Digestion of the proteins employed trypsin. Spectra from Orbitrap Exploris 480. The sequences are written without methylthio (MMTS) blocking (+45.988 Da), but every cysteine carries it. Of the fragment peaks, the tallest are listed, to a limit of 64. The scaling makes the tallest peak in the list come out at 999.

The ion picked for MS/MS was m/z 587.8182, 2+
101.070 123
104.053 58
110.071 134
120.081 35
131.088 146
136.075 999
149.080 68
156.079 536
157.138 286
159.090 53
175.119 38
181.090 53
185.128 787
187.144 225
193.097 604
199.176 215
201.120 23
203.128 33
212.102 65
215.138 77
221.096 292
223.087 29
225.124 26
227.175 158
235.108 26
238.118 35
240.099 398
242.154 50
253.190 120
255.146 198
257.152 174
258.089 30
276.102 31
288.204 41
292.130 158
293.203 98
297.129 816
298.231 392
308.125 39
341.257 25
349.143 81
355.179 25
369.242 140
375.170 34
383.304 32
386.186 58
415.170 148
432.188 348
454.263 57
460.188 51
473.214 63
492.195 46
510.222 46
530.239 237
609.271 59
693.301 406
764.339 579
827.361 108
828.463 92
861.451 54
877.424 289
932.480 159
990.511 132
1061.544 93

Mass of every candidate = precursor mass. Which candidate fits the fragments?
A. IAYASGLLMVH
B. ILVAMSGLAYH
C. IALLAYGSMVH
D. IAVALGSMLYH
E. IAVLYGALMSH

It's C: IALLAYGSMVH.

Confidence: 99%
Assigned peaks:
156.079 → y1
255.146 → y2
386.186 → y3
473.214 → y4
530.239 → y5
693.301 → y6
764.339 → y7
877.424 → y8
990.511 → y9
1061.544 → y10
185.128 → b2
227.175 → int. LL
235.108 → int. AY
258.089 → int. GSM-H2O
276.102 → int. GSM
292.130 → int. AYG
308.125 → int. YGS
375.170 → int. GSMV
104.053 → Imm-M
110.071 → Imm-H
136.075 → Imm-Y